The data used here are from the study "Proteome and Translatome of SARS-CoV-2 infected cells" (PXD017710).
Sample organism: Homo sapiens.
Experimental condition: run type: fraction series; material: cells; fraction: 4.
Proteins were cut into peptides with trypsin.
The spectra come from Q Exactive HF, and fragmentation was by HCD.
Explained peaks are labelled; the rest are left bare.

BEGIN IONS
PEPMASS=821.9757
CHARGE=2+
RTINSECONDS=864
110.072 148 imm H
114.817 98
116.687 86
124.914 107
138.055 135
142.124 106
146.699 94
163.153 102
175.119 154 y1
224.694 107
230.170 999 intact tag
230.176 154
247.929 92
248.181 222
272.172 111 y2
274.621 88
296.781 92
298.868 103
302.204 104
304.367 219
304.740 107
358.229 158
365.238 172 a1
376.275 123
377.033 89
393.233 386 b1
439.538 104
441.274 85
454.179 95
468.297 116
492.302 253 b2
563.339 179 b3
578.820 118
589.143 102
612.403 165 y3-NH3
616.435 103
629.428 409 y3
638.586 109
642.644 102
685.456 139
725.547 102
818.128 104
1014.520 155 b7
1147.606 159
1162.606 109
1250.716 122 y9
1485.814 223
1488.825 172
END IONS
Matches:
* (tmt)-YVAQAHDK(tmt)PR (secure, 99%)
Modifications: a TMT 6/10/11-plex tag on the N-terminus and a TMT 6/10/11-plex tag on K8; Chemical formula: C68[13C]8H121N19[15N]2O19; Precursor error: +0.7 ppm; Bonds covered: 6 of 9; Protein: Heat shock protein 75 kDa, mitochondrial (TRAP1, Q12931); Location: 317-326; Organism: Homo sapiens; Measured neutral mass: 1641.937 Da